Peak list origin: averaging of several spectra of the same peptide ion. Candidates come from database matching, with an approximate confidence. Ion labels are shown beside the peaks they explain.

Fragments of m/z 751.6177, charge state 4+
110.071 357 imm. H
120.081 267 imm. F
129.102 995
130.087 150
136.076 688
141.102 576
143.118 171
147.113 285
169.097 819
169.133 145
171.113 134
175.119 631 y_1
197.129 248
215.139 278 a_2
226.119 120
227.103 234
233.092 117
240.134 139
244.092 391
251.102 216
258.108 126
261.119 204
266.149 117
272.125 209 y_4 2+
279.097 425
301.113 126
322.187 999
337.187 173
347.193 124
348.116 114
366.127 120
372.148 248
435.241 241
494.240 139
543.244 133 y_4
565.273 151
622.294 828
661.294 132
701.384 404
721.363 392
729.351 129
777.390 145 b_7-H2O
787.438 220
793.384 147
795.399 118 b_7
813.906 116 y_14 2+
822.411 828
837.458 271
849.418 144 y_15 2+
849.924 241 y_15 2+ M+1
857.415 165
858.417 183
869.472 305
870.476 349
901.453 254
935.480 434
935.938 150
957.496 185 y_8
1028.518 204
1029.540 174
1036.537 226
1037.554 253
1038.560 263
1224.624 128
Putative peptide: ELTNHSLPEIGDAFGGRDHTTVLHAC(cam)R
Confidence: low, 60%
Runners-up: none of these (low, 40%)

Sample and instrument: The origin of the sample is Escherichia coli. Spectra were acquired by HCD fragmentation.